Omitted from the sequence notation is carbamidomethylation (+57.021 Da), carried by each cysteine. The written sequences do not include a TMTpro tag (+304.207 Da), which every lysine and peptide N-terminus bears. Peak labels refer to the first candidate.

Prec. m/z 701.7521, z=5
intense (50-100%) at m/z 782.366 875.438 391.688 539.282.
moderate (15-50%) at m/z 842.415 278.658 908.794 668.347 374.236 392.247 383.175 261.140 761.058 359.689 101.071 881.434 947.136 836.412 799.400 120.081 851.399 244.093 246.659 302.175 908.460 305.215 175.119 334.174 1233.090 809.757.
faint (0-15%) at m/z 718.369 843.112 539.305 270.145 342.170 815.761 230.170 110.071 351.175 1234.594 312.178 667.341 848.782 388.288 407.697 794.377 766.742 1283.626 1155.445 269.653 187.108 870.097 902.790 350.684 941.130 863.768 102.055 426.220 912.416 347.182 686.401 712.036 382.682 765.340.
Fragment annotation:
175.119 → y1 +R
312.178 → y2 +H
426.220 → y3 +N
539.305 → y4 +I
668.347 → y5 +E
912.416 → y7 +ED
1155.445 → y8 +Y[+79.9663]
794.377 → y9²⁺ +K
851.399 → y10²⁺ +N
712.036 → y11³⁺ +K
761.058 → y12³⁺ +F
799.400 → y13³⁺ +D
842.415 → y14³⁺ +E
875.438 → y15³⁺ +V
908.460 → y16³⁺ +V
392.247 → b1 +S
539.282 → b2 +M[+15.9949]
667.341 → b3 +Q
782.366 → b4 +D
881.434 → b5 +V
718.369 → b4-CH4SO
765.340 → b4-NH3
244.093 → QD internal
101.071 → immonium Q
102.055 → immonium E
110.071 → immonium H
120.081 → immonium F
305.215 → cleaved tag
908.794 → y16³⁺ isotope
Leading candidate: SM[+15.9949]QDVVEDFKNKY[+79.9663]EDEINHR
Estimated confidence: confident, 99%
Mods: oxidation on M2 and phosphorylation on Y13
Chemical formula: C130[13C]21H238N33[15N]6O51PS
Explained intensity: 56%
Bonds covered: 18 of 19
Protein: Keratin, type II cytoskeletal 7 (KRT7, P08729)
Residues the ladder does not order: E14-D15

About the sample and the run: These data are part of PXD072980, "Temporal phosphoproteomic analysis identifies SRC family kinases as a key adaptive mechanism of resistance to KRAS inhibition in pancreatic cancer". Sample: Homo sapiens. Conditions of this sample: material: pancreatic cancer cells. For digestion, trypsin was used. Run on Orbitrap Exploris 480, fragmented with HCD.